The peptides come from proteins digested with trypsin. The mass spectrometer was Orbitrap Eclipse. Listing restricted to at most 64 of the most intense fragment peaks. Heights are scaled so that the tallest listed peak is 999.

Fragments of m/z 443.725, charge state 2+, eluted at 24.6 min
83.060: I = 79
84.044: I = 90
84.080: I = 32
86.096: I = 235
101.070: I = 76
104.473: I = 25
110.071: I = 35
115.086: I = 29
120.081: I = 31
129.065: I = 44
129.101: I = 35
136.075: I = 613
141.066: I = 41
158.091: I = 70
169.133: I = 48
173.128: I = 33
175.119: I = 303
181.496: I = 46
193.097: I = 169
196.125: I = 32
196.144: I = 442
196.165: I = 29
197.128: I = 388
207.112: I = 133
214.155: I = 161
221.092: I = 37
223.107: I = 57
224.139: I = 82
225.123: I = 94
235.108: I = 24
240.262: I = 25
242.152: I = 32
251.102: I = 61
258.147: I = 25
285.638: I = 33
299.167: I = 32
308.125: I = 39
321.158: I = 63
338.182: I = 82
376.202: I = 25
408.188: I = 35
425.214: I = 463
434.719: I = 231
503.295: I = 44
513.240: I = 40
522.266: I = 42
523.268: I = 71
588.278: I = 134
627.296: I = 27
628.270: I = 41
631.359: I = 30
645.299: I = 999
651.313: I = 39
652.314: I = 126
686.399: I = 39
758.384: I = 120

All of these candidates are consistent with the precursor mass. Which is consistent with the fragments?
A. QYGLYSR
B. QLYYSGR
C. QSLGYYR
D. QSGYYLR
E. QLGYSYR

Option E. Matches among the b and y ions: 3 for A, 4 for B, 3 for C, 2 for D and 7 for E.

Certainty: 0.99
Identified fragments:
imm(Q-17): 84.044
imm(L/I): 86.096
a1: 101.070
imm(Y): 136.075
y1-17: 158.091
y1: 175.119
internal GY-28: 193.097
a2: 214.155
internal GY: 221.092
internal YS-28: 223.107
b2-18: 224.139
b2-17: 225.123
b2: 242.152
internal YS: 251.102
y4-18^2: 285.638
internal GYS: 308.125
y2-17: 321.158
y2: 338.182
y3-17: 408.188
y3: 425.214
parent-18^2: 434.719
y4: 588.278
y5-17: 628.270
y5: 645.299
y6: 758.384